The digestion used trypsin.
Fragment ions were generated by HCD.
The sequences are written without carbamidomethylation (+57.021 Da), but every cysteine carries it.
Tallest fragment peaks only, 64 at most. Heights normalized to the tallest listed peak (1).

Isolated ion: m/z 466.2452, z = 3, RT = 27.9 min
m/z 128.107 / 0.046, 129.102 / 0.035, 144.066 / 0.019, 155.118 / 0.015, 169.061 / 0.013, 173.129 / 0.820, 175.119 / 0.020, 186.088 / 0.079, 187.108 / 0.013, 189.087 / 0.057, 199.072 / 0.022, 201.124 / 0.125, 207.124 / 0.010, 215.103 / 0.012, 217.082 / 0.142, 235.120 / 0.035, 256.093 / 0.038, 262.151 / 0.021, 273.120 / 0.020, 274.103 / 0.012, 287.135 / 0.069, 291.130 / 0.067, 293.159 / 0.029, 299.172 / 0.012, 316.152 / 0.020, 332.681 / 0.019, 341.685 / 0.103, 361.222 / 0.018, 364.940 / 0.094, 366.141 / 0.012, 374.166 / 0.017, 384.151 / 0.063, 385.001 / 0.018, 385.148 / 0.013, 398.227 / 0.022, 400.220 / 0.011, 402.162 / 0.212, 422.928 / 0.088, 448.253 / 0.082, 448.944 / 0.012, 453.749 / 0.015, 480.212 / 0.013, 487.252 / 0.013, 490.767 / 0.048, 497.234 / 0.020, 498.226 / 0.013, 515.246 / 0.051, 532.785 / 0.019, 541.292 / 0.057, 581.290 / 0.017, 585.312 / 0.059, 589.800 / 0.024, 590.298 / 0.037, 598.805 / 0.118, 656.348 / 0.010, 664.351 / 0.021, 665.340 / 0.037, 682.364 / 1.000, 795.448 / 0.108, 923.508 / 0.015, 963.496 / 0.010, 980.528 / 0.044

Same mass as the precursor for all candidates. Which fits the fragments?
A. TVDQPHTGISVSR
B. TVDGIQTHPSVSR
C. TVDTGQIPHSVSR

Which one? C, TVDTGQIPHSVSR.

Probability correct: 99%
Marked peaks:
mz,ion
175.119,y1
262.151,y2
361.222,y3
448.253,y4
585.312,y5
293.159,y5²⁺
682.364,y6
341.685,y6²⁺
795.448,y7
398.227,y7²⁺
923.508,y8
980.528,y9
490.767,y9²⁺
541.292,y10²⁺
598.805,y11²⁺
201.124,b2
316.152,b3
664.351,y6-H2O
665.340,y6-NH3
332.681,y6-H2O²⁺
963.496,y9-NH3
589.800,y11-H2O²⁺
590.298,y11-NH3²⁺
173.129,a2
186.088,internal GQ
187.108,internal SV
189.087,internal DT-CO
199.072,internal DT-H2O
207.124,internal PH-CO
215.103,internal VD
217.082,internal DT
235.120,internal PH
256.093,internal DTG-H2O
274.103,internal DTG
287.135,internal TGQ
299.172,internal GQI
400.220,internal TGQI
402.162,internal DTGQ